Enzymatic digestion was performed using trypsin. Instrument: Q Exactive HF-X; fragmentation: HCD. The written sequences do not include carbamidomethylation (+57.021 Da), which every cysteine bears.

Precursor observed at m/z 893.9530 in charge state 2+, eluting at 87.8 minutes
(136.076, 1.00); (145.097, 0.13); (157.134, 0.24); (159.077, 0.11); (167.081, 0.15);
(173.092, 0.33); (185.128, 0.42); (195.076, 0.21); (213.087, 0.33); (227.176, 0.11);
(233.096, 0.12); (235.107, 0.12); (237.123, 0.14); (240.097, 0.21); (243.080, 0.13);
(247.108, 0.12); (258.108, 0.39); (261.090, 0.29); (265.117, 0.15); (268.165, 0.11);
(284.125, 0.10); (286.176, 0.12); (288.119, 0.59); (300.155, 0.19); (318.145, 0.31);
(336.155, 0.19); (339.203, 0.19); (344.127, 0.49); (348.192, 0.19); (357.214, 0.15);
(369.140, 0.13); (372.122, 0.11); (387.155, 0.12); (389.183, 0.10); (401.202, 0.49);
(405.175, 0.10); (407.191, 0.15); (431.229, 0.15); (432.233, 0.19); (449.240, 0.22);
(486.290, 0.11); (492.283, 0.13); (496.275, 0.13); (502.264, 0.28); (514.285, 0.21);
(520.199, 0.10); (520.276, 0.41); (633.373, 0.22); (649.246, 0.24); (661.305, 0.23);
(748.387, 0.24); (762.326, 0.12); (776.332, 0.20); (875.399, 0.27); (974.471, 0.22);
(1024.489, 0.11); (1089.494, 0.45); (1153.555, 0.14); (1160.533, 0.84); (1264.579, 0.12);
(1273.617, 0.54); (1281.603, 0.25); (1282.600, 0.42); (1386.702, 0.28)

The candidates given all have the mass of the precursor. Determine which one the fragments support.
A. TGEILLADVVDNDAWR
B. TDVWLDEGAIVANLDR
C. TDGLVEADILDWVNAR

Chosen: A (TGEILLADVVDNDAWR).

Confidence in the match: 0.99
Assigned peaks: y3 +AWR at 432.23, y5 +ND at 661.31, y6 +D at 776.33, y7 +V at 875.40, y8 +V at 974.47, y9 +D at 1089.49, y10 +A at 1160.53, y11 +L at 1273.62, y12 +L at 1386.70, b2 +TG at 159.08, b3 +E at 288.12, b4 +I at 401.20, b5 +L at 514.29, b5-H2O at 496.28, a5 at 486.29, int(GEI) at 300.16